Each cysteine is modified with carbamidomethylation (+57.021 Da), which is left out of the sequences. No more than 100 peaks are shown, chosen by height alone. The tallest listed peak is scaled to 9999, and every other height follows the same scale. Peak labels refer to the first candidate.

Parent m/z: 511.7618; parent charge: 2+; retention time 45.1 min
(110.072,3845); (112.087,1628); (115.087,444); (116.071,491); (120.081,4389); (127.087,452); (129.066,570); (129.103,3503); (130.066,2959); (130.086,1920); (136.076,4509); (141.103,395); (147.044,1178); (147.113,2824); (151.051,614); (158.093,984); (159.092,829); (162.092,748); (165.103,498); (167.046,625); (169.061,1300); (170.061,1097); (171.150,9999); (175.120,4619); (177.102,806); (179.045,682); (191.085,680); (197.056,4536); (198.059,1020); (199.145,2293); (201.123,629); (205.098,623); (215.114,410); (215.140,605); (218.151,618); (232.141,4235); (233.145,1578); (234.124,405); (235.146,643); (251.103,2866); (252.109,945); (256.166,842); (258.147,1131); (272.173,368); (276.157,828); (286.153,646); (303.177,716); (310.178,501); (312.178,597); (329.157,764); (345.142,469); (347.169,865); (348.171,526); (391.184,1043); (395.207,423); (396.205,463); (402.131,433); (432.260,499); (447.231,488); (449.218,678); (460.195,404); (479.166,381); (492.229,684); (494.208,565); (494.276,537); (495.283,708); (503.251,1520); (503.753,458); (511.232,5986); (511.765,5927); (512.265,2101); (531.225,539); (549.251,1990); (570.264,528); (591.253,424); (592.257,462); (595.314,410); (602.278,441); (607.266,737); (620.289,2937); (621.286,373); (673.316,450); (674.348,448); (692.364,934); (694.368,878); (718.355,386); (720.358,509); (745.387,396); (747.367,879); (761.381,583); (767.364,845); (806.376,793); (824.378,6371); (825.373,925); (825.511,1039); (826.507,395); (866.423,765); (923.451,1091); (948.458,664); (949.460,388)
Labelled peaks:
y(1) +K: 147.113
y(2) +E: 276.157
y(3) +D: 391.184
y(4) +T: 492.229
y(5) +G: 549.251
y(6) +A: 620.289
y(7) +F: 767.364
y(8) +G: 824.378
y(9) +V: 923.451
b(2) +VV: 199.145
b(3) +G: 256.166
b(8): 747.367
y(1)-H2O: 129.103
y(1)-NH3: 130.086
y(2)-H2O: 258.147
y(6)-H2O: 602.278
y(8)-H2O: 806.376
a(2): 171.150
prec-NH3^2: 503.251
prec^2: 511.765
internal AGTD: 345.142
imm. F: 120.081
prec-NH3^2 13C: 503.753
prec^2 13C: 512.265
Candidate: VVGFAGTDEK (firm, 99%)
Elemental formula: C45H71N11O16
Matched intensity: 42%
Bonds covered: 9 of 9
Source protein: Prostaglandin reductase 1 (101737376, A0A8R1WLH0)
Location: 194-203
Precursor neutral mass: 1021.509 Da

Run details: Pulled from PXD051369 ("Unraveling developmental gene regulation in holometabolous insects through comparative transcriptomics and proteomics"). The sample analysed here came from Bombyx mori. Sample details: material: whole animal; time: pupa, day 3 post-pupation; stage: pupa. Digest: trypsin. Instrument: Orbitrap Exploris 480 (fragmentation by HCD).